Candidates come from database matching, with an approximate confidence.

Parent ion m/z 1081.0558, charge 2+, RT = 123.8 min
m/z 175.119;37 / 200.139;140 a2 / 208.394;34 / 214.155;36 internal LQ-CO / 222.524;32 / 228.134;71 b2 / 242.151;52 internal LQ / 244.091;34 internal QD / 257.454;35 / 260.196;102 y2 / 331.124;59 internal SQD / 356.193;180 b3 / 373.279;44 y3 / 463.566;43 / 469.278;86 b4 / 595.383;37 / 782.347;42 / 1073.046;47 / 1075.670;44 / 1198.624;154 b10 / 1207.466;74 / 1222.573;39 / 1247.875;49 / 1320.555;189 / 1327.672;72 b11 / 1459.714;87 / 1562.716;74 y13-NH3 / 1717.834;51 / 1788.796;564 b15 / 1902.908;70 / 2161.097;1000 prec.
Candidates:
  NLQLLMDRVDEMSQDIIK, probability 90%
PTMs: none
Chemical formula: C91H157N25O31S2
Precursor mass error: +2.4 ppm
Backbone bonds with an ion: 7 of 17
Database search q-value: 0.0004
Observed mass: 2160.097 Da
Order taken from the database: N1-L2, L5-D10, M12-D15, I17-K18

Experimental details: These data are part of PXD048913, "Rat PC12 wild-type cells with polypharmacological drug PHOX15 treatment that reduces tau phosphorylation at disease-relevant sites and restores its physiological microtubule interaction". Source species: Rattus norvegicus. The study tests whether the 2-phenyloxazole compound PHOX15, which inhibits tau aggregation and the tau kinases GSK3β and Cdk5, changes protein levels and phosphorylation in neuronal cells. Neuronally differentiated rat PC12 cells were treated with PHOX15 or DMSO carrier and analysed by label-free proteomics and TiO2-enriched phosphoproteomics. Cleavage enzyme: trypsin. Instrument used: Q Exactive.